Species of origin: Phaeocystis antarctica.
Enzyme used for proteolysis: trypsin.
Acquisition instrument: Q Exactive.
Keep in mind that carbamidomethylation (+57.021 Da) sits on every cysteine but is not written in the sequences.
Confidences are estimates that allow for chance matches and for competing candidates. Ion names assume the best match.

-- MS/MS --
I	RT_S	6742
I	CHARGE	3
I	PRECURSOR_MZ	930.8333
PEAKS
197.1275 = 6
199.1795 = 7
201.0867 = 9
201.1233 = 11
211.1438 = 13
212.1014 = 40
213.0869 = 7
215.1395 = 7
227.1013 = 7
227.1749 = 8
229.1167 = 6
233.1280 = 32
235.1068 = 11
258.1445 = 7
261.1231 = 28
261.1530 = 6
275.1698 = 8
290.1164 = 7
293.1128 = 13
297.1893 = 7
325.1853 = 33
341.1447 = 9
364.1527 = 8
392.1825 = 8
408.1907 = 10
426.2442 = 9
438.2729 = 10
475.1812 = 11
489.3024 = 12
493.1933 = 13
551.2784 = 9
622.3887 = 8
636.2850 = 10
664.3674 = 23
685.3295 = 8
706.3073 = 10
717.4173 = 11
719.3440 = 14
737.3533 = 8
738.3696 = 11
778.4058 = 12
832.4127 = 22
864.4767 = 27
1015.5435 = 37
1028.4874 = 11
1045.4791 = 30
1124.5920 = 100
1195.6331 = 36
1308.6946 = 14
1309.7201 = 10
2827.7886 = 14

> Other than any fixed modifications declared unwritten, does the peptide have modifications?
Nope.

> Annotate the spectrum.
1124.5920 = y9, 1195.6331 = y10, 325.1853 = internal LPN, 1045.4791 = b9, 864.4767 = y7, 664.3674 = internal PELPNL, 1308.6946 = y11, 493.1933 = b4, 489.3024 = y4, 717.4173 = y6, 475.1812 = b4-H2O, 706.3073 = b6, 408.1907 = internal PYF, 438.2729 = internal LPNL, 201.0867 = b2, 551.2784 = internal PELPN, 341.1447 = internal NPE, 275.1698 = y2, 364.1527 = b3, 737.3533 = internal PYFVET, 392.1825 = internal YEV, 622.3887 = internal PNLLLA, 258.1445 = y2-NH3

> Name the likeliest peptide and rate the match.
EAYEVNPELPNLLLAPYFVETIQK
Confidence: 90%

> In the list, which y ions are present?
y2, y4, y6, y7, y9, y10 and y11.

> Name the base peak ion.
m/z 1124.5920 represents y9, namely the last 9 residues (PYFVETIQK), charge 1+.